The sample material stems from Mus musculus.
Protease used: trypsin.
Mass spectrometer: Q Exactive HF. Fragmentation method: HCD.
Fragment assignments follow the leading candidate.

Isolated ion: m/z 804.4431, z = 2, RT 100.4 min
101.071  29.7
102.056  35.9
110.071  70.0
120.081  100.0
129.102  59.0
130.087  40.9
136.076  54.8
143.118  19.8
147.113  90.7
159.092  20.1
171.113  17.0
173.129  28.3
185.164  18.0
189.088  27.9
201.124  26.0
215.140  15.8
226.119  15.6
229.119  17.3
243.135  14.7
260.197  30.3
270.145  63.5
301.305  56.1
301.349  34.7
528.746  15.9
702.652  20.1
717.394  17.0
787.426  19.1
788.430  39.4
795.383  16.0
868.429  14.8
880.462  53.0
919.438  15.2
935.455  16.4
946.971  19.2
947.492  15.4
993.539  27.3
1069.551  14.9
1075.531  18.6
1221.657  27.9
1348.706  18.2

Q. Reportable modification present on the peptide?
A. Modifications to report: none.

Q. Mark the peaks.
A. 147.113 y1, 260.197 y2, 717.394 y5, 880.462 y6, 993.539 y7, 1221.657 y9, 189.088 b2, 1348.706 b11, 129.102 y1-H2O, 130.087 y1-NH3, 270.145 b3-H2O, 136.076 immonium Y, 159.092 immonium W

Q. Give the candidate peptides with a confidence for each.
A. TSVVDLLYWRDIK
Posterior probability: 99%
Other possibilities: none close

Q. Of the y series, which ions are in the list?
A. y1, y2, y5, y6, y7 and y9.